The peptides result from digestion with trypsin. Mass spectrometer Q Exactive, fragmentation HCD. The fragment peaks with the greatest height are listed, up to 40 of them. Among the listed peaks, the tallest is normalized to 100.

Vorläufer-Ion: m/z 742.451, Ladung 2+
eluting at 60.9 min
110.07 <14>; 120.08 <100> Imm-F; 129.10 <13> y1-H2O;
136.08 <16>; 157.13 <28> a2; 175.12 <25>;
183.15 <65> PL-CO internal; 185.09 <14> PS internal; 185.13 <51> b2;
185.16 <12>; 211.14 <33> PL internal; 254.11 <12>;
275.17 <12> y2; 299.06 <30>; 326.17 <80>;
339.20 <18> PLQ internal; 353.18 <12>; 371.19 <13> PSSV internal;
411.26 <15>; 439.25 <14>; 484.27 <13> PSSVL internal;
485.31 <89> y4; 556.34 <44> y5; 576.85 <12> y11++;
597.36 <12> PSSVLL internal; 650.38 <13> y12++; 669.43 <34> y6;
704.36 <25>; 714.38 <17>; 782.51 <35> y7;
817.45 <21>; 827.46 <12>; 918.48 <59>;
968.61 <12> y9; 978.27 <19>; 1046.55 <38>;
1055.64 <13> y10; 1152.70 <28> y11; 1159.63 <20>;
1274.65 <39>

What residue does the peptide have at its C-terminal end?
K (lysine).

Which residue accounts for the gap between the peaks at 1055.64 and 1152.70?
The spacing comes out at 97.06. That corresponds to proline (P), residue mass 97.05.

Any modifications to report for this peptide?
Nope.

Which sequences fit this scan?
1. IAFPSSVLLAPLQK | 99%

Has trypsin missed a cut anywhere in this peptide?
No missed cleavages.

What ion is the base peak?
For m/z 120.08, the assignment is Imm-F: the immonium ion of phenylalanine.

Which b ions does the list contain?
b2.

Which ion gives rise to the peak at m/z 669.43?
m/z 669.43: y6, the last 6 residues (LAPLQK), charge 1+.